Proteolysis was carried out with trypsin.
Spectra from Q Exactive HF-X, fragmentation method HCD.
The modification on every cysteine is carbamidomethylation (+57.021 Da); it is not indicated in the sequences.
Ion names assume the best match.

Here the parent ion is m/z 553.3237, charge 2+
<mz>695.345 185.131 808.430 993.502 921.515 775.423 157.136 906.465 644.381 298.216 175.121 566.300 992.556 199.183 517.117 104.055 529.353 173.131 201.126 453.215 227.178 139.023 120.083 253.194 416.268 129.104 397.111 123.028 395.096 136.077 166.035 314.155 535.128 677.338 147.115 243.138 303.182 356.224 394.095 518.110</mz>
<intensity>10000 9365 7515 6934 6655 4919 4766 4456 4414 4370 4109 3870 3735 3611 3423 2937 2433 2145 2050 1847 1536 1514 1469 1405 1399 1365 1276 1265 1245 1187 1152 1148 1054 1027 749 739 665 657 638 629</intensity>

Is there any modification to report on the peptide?
No.

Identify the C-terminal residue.
Arginine (R).

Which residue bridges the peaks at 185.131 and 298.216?
The step is 113.085; leucine or isoleucine (L/I) has residue mass 113.084 and matches it.

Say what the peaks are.
- y1, 175.121
- y3, 453.215
- y4, 566.300
- y5, 695.345
- y6, 808.430
- y7, 921.515
- y8, 992.556
- b2, 185.131
- b3, 298.216
- y5-18, 677.338
- a2, 157.136
- internal LI-28, 199.183
- internal LI, 227.178
- internal IE, 243.138
- internal LIE, 356.224
- imm Y, 136.077

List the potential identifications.
IALIELYDR [0.99]
Apparently also in the isolation window: ISMMDIIQR, charge 2, m/z 553.80; its peaks: b2 201.126, y2 303.182, y3 416.268, y4 529.353, y5 644.381, y6 775.423, y7 906.465, y8 993.502